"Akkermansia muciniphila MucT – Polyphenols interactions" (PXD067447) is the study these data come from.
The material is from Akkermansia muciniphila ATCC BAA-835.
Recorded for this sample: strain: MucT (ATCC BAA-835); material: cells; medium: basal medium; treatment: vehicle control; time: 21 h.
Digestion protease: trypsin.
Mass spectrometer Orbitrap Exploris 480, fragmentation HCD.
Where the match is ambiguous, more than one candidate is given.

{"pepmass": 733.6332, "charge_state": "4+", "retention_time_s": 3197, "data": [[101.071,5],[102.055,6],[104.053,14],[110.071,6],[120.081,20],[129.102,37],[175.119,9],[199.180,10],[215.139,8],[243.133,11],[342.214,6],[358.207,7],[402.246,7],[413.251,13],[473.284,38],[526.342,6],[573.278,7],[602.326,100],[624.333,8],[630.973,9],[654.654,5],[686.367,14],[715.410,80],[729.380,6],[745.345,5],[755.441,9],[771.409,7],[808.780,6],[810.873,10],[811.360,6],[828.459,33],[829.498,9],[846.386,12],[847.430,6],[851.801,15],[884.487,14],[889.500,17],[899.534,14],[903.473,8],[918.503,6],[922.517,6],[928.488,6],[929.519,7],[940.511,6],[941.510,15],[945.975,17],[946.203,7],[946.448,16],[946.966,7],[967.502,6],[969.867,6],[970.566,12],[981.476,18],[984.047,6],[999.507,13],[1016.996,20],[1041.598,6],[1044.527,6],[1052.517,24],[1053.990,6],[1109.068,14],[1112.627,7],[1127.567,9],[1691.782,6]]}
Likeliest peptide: LGVRESLEDQTM(ox)NMAKAAAALIEANIR, probability 0.80 / LGVRESLEDQTMNM(ox)AKAAAALIEANIR, probability 0.20
The doubt is over which residue is modified.
Fragment matches for the first candidate: 101.071 = immonium Q, 102.055 = immonium E, 104.053 = immonium M, 175.119 = y1, 215.139 = internal LE-CO, 243.133 = internal LE, 342.214 = internal AKAA, 358.207 = y6(2+), 402.246 = y3, 473.284 = y4, 602.326 = y5, 630.973 = b17(3+), 654.654 = b18(3+), 715.410 = y6, 729.380 = p-NH3(4+), 745.345 = b13(2+), 755.441 = b7, 810.873 = b14(2+), 846.386 = b15(2+), 884.487 = b8, 899.534 = y8, 970.566 = y9, 981.476 = b18(2+), 999.507 = b9, 1016.996 = b19(2+), 1041.598 = y10, 1052.517 = b20(2+), 1109.068 = b21(2+), 1112.627 = y11, 1127.567 = b10, 1691.782 = b15